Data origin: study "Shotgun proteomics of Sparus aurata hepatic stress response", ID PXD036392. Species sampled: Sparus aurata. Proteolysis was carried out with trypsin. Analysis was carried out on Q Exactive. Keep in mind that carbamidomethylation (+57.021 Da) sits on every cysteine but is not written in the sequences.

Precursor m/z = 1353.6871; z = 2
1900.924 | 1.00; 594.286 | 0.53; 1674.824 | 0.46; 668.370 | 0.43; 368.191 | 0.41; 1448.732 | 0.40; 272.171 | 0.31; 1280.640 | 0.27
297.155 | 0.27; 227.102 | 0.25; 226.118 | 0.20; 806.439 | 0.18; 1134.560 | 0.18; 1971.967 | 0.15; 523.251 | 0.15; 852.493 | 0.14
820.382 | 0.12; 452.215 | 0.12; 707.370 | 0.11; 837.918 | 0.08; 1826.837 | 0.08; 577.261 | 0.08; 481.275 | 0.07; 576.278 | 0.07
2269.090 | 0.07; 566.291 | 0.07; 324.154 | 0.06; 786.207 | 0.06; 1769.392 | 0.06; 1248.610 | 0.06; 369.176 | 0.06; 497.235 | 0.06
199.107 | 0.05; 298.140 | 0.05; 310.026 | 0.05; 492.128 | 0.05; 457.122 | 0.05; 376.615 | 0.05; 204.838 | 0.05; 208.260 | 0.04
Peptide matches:
- IVPEPQAAPEPEPAPESDALPVAEPR - 0.90
Modifications: none; Share of listed intensity explained: 83%; Cleavages seen: 9 of 25; From protein: Reticulon (rtn4a, A0A671YGD4); Taxon: Sparus aurata; Neutral mass: 2705.360 Da; Residues the ladder does not order: I1-E4, P5-A7, P9-E10, P11-E12, P13-A14, P15-D18, A19-L20, P21-E24, P25-R26
Fragment ions: PE-CO internal (199.11) | PQ internal (226.12) | PE internal (227.10) | y2 (272.17) | PQA internal (297.16) | APE internal (298.14) | PEP internal (324.15) | PQAA internal (368.19) | AAPE internal (369.18) | PEPQ internal (452.22) | PEPQA internal (523.25) | PEPQAA internal (594.29) | y6 (668.37) | b8 (806.44) | y16^2+ (837.92) | y8 (852.49) | y22^2+ (1134.56) | y12 (1280.64) | y14 (1448.73) | y16 (1674.82) | y18 (1900.92) | y19 (1971.97)